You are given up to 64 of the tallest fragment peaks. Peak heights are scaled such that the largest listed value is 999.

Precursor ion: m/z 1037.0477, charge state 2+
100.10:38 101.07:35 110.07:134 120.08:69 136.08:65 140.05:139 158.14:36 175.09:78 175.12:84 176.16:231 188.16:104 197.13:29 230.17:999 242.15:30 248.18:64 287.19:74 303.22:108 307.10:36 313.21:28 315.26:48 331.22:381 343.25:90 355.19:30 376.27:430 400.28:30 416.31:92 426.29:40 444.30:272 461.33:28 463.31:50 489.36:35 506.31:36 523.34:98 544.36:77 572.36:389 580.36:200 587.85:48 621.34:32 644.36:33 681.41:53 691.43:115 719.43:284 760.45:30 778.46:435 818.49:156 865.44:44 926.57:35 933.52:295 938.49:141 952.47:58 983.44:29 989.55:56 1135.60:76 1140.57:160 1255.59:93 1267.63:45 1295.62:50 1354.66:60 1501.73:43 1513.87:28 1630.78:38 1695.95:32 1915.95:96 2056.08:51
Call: [+229.1629]-TIQFVDW[+15.9949]C[+57.0215]PTGFK[+229.1629]
Chance of being right: 0.90
Chemical formula: C91[13C]8H147N19[15N]2O25S
Theoretical neutral mass: 2072.0807 Da
Explained intensity: 72%
Backbone bonds with an ion: 12 of 12
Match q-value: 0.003
Order not shown by the fragments: none
Annotated peaks:
ion	m/z
y(1)	376.27
y(2)	523.34
y(3)	580.36
y(4)	681.41
y(5)	778.46
y(6)	938.49
y(7)	1140.57
y(8)	1255.59
y(9)	1354.66
y(10)	1501.73
b(1)	331.22
b(2)	444.30
b(3)	572.36
b(4)	719.43
b(5)	818.49
b(6)	933.52
b(7)	1135.60
b(8)	1295.62
y(2)-NH3	506.31
y(5)-H2O	760.45
b(2)-H2O	426.29
a(1)	303.22
a(2)	416.31
a(3)	544.36
a(4)	691.43
a(8)	1267.63
internal IQ	242.15
immonium Q	101.07
immonium F	120.08
intact tag	230.17

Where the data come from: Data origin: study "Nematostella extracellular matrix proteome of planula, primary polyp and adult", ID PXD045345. organism=Nematostella vectensis. Sample details: material: decellularized mesoglea (extracellular matrix). Enzyme used for proteolysis: trypsin. Spectra from Q Exactive.